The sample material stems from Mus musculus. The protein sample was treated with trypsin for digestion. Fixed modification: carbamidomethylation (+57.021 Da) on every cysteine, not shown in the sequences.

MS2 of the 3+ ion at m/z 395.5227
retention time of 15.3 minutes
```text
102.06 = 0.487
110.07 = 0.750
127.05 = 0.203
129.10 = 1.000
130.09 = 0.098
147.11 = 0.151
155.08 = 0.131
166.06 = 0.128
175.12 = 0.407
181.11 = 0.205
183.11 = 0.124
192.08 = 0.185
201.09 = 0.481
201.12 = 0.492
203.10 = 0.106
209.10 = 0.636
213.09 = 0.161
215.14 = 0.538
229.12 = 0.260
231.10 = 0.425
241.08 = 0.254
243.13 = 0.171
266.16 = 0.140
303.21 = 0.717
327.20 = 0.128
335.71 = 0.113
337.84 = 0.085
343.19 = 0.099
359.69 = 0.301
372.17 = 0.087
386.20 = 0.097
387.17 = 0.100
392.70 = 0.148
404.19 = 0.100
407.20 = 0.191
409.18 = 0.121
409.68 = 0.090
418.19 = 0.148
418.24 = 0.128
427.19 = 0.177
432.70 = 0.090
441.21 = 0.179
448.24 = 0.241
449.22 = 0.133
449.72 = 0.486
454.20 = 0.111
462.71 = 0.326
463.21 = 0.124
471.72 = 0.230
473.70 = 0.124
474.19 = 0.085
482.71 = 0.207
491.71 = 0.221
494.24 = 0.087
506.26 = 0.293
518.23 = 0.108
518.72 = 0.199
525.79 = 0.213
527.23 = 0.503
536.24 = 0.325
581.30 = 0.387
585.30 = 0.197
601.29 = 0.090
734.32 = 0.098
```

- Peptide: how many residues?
  The peptide has 10 residues.

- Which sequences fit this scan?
  LEENNHKTEA
Reliability: 99%

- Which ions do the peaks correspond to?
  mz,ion
102.06,imm. E
110.07,imm. H
201.09,y2-H2O+
215.14,a2+
243.13,b2+
407.20,y7++
448.24,y4+
462.71,y8-H2O++
463.21,y8-NH3++
471.72,y8++
494.24,int. NNHK
527.23,y9-H2O++
536.24,y9++
585.30,y5+

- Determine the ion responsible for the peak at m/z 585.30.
  m/z 585.30 is labelled y5+, which refers to the last 5 residues (HKTEA), charge 1+.

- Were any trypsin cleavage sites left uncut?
  The peptide has 1, after K7.

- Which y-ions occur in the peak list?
  y4, y5, y7, y8 and y9.

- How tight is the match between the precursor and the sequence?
  From the calculated m/z, 395.5229, an error of -0.6 ppm follows.